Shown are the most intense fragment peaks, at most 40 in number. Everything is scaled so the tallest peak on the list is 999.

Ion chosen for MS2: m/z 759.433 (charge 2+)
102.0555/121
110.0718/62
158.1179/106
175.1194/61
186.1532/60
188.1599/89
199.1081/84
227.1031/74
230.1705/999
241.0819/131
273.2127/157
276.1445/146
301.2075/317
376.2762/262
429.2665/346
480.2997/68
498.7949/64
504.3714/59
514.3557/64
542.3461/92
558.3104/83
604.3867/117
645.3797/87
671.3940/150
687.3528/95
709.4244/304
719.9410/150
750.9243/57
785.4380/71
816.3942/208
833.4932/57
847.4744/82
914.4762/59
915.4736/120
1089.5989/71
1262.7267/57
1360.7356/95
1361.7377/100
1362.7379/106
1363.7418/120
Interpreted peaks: 376.28: y1 +K[+229.1629], 604.39: y2 +K[+100.0160], 847.47: y4 +NE, 1089.60: y6 +LE, 301.21: b1 +[+229.1629]-A, 429.27: b2 +Q, 542.35: b3 +L, 671.39: b4 +E, 785.44: b5 +N, 914.48: b6 +E, 273.21: a1, 514.36: a3, 750.92: prec-NH3^2, 102.06: imm(E), 230.17: cleaved tag
Assignment: [+229.1629]-AQLENEK[+100.0160]K[+229.1629]
Estimated confidence: fairly high, 90%
PTMs: a TMT 6/10/11-plex tag on the N-terminus, succinylation on K7 and a TMT 6/10/11-plex tag on K8
Cleavages seen: 7 of 7
Source protein: Radixin (Rdx, P26043)
Species: Mus musculus
Residues whose order the peaks leave open: none

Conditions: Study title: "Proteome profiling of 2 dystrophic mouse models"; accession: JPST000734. In terms of species, the sample is from Mus musculus. Sample details: strain: C57BL/6 background; material: tibialis anterior muscle; health: mixed: healthy and Duchenne muscular dystrophy models; time: 16 weeks of age; multiplexed genotypes: wild type, mdx, mdx52 (3 mice each); fraction: IEF fraction 40. The peptides result from digestion with trypsin. Fragmentation by HCD; spectra measured on Q Exactive.